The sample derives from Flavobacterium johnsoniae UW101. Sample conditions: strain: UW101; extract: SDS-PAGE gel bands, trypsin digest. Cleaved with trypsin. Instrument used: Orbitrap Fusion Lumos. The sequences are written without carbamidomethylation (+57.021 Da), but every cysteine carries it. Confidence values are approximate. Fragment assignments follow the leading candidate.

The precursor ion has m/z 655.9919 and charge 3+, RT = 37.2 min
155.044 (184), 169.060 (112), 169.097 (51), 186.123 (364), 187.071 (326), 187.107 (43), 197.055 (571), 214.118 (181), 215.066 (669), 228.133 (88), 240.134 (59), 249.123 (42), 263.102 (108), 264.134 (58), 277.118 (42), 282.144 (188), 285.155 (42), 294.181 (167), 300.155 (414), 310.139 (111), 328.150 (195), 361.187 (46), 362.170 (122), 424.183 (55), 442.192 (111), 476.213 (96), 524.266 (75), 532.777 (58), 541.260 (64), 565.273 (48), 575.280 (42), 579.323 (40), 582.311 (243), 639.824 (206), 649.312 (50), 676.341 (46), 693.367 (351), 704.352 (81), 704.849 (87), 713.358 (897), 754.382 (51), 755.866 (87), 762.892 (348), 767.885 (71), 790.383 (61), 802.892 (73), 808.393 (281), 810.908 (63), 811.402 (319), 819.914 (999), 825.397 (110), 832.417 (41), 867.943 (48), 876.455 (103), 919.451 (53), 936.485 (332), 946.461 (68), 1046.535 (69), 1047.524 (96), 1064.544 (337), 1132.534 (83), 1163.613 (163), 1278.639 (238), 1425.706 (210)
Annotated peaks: 294.181 y2 +FK, 579.323 y4 +RE, 693.367 y5 +N, 808.393 y6 +D, 936.485 y7 +K, 1064.544 y8 +Q, 532.777 y8^2, 1163.613 y9 +V, 582.311 y9^2, 1278.639 y10 +D, 639.824 y10^2, 1425.706 y11 +F, 713.358 y11^2, 762.892 y12^2 +V, 819.914 y13^2 +N, 876.455 y14^2 +I, 215.066 b2 +[Acetyl]-DG, 328.150 b3 +I, 442.192 b4 +N, 541.260 b5 +V, 676.341 y5-NH3, 790.383 y6-H2O, 1046.535 y8-H2O, 1047.524 y8-NH3, 524.266 y8-NH3^2, 704.352 y11-H2O^2, 704.849 y11-NH3^2, 754.382 y12-NH3^2, 810.908 y13-H2O^2, 811.402 y13-NH3^2, 867.943 y14-NH3^2, 197.055 b2-H2O, 310.139 b3-H2O, 424.183 b4-H2O, 187.071 a2, 300.155 a3, 186.123 internal-NV-CO, 214.118 internal-NV, 228.133 internal-IN, 249.123 internal-EF-CO, 263.102 internal-FD, 277.118 internal-EF, 285.155 internal-GIN, 361.187 internal-NVF, 362.170 internal-VFD, 476.213 internal-NVFD
Candidate peptides:
1. [Acetyl]-DGINVFDVQKDNREFK 0.80
2. something else 0.20
Measured neutral mass: 1964.954 Da